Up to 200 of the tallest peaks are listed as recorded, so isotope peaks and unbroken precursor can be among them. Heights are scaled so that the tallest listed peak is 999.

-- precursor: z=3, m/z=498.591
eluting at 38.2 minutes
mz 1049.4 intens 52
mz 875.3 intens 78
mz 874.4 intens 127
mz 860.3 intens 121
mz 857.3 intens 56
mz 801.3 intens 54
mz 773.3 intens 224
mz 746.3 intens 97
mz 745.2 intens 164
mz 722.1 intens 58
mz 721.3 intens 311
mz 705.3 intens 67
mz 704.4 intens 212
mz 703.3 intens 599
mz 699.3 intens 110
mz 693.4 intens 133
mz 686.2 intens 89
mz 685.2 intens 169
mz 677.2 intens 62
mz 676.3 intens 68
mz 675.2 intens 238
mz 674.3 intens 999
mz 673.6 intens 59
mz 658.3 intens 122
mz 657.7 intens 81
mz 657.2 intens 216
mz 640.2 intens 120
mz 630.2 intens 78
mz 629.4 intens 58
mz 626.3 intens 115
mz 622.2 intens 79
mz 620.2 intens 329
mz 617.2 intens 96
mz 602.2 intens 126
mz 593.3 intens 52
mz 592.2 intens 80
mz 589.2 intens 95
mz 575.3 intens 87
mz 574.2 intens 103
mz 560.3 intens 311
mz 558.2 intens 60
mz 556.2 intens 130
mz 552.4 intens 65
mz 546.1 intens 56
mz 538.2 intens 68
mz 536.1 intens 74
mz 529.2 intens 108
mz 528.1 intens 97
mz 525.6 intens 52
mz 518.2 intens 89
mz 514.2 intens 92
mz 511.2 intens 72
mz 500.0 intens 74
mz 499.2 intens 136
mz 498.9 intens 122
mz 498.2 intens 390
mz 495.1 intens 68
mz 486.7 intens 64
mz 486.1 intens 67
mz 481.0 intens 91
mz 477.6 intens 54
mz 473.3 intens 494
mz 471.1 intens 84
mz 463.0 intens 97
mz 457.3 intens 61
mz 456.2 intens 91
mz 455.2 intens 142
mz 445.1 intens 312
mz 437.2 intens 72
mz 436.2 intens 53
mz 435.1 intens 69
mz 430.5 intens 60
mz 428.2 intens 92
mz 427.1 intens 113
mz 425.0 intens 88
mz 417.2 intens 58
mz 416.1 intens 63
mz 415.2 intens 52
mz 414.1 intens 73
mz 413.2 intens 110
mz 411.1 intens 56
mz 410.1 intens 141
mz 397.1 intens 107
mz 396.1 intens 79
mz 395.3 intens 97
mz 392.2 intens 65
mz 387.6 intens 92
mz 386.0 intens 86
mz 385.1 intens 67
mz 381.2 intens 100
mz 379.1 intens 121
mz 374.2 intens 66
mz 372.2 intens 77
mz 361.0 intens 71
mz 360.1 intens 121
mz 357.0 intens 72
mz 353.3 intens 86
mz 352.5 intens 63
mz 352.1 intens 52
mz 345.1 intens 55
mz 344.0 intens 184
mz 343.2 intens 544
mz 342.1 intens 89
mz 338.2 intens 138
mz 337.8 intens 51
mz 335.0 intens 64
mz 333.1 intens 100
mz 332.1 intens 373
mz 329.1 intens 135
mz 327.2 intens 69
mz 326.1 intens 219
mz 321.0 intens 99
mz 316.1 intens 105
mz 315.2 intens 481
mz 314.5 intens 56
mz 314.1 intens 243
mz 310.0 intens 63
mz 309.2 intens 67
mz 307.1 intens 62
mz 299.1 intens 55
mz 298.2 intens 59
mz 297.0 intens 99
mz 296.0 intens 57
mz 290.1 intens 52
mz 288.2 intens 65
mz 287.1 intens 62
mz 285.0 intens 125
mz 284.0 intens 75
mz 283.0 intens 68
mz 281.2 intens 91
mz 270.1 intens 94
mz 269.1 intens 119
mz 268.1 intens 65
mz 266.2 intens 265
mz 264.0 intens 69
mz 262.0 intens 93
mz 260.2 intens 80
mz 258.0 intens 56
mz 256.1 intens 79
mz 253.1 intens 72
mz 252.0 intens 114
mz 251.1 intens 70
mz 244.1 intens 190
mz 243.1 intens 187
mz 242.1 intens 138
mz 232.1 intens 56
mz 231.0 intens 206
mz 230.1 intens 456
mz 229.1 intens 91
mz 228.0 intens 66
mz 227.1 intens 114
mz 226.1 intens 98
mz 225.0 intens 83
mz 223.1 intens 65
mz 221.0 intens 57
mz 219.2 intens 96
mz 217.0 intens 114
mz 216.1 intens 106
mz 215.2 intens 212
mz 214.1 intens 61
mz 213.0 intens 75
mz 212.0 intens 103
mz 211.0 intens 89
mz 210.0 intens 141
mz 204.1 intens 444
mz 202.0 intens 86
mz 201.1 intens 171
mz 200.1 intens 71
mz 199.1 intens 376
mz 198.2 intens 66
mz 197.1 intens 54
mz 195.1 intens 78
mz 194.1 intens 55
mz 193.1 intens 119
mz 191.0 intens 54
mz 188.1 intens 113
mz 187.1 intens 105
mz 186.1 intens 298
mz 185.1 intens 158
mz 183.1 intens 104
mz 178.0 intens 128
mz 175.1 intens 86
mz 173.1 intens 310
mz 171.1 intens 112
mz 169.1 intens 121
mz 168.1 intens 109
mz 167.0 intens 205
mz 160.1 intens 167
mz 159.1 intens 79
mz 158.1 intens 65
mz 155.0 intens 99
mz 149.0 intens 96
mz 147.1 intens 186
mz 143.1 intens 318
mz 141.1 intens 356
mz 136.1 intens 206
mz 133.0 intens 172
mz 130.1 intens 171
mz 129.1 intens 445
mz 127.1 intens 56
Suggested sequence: (+57.02)-KGTEFTVNDLQGK
Probability: 0.85
Modifications: carbamidomethylation on the N-terminus
Share of listed intensity explained: 29%
Measured neutral mass: 1492.751 Da
Order not shown by the fragments: T3-E4, V7-N8
Labelled peaks: 147.1 (y1) | 204.1 (y2) | 332.1 (y3) | 445.1 (y4) | 560.3 (y5) | 773.3 (y7) | 874.4 (y8) | 511.2 (y9++) | 626.3 (y11++) | 186.1 (b1) | 243.1 (b2) | 473.3 (b4) | 620.2 (b5) | 721.3 (b6) | 1049.4 (b9) | 129.1 (y1-H2O) | 314.1 (y3-H2O) | 315.2 (y3-NH3) | 225.0 (b2-H2O) | 326.1 (b3-H2O) | 455.2 (b4-H2O) | 602.2 (b5-H2O) | 703.3 (b6-H2O) | 158.1 (a1) | 674.3 (y6 or b12++) | 704.4 (b6-H2O isotope) | 722.1 (b6 isotope) | 875.3 (y8 isotope)

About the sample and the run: Enzyme used for proteolysis: trypsin. The peptide ions were fragmented by HCD. Low-resolution MS/MS; allow 0.5 m/z on fragment masses.